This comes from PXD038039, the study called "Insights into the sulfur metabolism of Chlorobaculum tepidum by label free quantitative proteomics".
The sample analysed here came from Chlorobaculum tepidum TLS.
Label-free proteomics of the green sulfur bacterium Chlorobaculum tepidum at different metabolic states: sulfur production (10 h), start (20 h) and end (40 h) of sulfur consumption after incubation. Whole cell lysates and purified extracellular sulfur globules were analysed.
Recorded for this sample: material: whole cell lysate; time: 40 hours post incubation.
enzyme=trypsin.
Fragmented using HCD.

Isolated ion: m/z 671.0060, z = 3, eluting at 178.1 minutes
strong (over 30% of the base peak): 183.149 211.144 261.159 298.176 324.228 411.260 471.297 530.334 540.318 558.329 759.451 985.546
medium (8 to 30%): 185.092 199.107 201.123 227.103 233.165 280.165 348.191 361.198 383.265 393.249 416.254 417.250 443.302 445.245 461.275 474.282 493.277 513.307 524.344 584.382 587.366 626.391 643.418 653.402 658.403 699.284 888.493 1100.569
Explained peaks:
* 361.198 = y2 +WR
* 474.282 = y3 +I
* 587.366 = y4 +L
* 658.403 = y5 +A
* 759.451 = y6 +T
* 888.493 = y7 +E
* 985.546 = y8 +P
* 493.277 = y8(2+)
* 1100.569 = y9 +D
* 699.284 = b6
* 417.250 = internal-GFLV
Best hit: M(+15.99)M(+15.99)SIGFLVDPETALIWR, probability 99%
Modified residues: oxidation on M1 and oxidation on M2 | Formula: C91H143N21O26S2 | Error: +0.4 ppm | Backbone bonds with an ion: 9 of 16 | Source protein: Iron-sulfur cluster carrier protein (CT1785, Q8KBK2) | Residues: 193-209 | Organism: Chlorobaculum tepidum | Measured neutral mass: 2009.996 Da